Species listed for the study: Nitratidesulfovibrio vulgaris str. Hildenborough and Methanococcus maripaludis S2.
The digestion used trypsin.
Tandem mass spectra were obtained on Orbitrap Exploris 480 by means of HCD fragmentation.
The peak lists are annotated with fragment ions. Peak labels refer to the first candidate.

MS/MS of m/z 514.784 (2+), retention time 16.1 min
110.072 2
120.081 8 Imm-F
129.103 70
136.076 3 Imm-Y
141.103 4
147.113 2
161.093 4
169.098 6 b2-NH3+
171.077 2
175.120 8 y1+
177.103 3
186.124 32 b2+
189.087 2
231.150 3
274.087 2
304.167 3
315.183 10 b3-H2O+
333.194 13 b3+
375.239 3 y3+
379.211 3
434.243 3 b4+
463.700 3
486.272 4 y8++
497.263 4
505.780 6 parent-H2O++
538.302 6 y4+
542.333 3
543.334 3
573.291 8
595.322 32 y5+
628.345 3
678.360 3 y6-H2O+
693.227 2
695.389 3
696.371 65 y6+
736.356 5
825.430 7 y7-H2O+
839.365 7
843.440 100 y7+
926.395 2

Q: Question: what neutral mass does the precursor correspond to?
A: Mass (neutral) 1027.553 Da, computed as (m/z − 1.00728) × 2.

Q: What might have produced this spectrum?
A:
* GKFTGYSLR [near certain, 99%]

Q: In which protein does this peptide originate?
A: Glyceraldehyde-3-phosphate dehydrogenase (gap-1, Q72EL3, Nitratidesulfovibrio vulgaris), residues 228 to 236.